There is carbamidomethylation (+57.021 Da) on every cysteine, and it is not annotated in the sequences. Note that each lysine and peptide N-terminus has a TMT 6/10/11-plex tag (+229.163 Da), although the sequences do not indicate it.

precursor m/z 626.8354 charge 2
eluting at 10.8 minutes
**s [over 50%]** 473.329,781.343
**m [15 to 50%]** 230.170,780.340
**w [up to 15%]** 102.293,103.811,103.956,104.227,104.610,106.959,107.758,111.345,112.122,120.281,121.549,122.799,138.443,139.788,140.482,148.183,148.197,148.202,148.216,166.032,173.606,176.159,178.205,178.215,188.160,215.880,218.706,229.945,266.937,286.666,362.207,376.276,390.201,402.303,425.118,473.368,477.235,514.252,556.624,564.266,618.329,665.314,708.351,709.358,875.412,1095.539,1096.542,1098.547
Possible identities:
#1 CSSTDPK (0.99)
Error: +2.2 ppm
Share of listed intensity explained: 47%
Bond coverage: 6 of 6
Species: Felis catus
Measured neutral mass: 1251.656 Da
Marked peaks:
376.276,y1 +K
473.329,y2 +P
390.201,b1 +C
477.235,b2 +S
564.266,b3 +S
665.314,b4 +T
780.340,b5 +D
362.207,a1
230.170,intact tag

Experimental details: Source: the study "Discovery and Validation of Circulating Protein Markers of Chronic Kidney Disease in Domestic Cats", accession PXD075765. Sample species: Felis catus. Protein cleavage by trypsin. The experiment used Orbitrap Fusion Lumos as its mass spectrometer.